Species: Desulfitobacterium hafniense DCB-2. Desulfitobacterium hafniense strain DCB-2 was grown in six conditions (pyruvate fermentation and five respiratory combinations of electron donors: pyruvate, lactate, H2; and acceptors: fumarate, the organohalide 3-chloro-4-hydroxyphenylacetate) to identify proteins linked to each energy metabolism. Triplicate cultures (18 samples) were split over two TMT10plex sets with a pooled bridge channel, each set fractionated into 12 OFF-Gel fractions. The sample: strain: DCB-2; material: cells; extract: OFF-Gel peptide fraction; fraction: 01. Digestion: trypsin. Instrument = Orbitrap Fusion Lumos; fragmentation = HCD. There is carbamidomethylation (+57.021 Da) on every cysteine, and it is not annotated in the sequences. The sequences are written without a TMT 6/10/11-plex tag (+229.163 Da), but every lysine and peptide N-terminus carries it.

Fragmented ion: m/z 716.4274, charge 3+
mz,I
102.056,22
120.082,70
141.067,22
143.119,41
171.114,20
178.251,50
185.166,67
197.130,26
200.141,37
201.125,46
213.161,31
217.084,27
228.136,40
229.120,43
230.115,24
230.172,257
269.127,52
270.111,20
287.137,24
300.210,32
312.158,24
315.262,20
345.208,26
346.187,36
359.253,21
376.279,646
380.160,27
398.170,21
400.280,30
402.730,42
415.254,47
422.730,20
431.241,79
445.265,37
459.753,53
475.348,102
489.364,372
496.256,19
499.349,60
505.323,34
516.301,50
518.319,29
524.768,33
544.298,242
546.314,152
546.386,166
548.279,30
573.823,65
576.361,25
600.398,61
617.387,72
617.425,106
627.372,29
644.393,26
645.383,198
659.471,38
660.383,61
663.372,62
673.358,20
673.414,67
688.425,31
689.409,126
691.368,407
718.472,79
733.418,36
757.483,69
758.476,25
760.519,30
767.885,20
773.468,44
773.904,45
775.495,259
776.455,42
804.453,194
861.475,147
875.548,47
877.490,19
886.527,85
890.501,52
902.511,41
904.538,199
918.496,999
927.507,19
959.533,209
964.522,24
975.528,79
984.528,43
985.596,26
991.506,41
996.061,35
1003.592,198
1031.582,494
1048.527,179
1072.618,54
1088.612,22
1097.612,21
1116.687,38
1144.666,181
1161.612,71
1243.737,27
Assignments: {"y1": 376.279, "y2": 489.364, "y3": 617.425, "y4": 718.472, "y5": 775.495, "y6": 904.538, "y8": 1116.687, "b2": 415.254, "b3": 544.298, "b4": 691.368, "b5": 804.453, "b6": 861.475, "b7": 918.496, "b8": 1031.582, "b9": 1144.666, "b10": 1243.737, "y1-NH3": 359.253, "y3-NH3": 600.398, "y5-H2O": 757.483, "y6-H2O": 886.527, "y7-H2O": 985.596, "b4-H2O": 673.358, "a3": 516.301, "a4": 663.372, "a5": 776.455, "a7": 890.501, "a8": 1003.592, "int(IG-CO)": 143.119, "int(IG)": 171.114, "int(LV-CO)": 185.166, "int(VE-CO)": 201.125, "int(LV)": 213.161, "int(IGG)": 228.136, "int(VE)": 229.120, "int(TQ)": 230.115, "int(GTQ-H2O)": 269.127, "int(GTQ)": 287.137, "immonium E": 102.056, "immonium F": 120.082, "cleaved tag": 230.172}
Candidates, best first:
#1 GQEFIGGILVEGTQIK - 99%
Elemental formula: C92[13C]8H165N21[15N]2O28
Bond coverage: 14 of 15
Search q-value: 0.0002
Taxon: Desulfitobacterium hafniense
Order not fixed by the main ion series: G1-Q2
Further peaks fit a co-eluting peptide: AVVM[+15.9949]SEEGLLDTLAVK, 3+, precursor 717.08. Ions: b2 400.280, y2 475.348, b3 499.349, y3 546.386, y4 659.471, b5 733.418, y5 760.519, y6 875.548, b7 991.506, b8 1048.527, b9 1161.612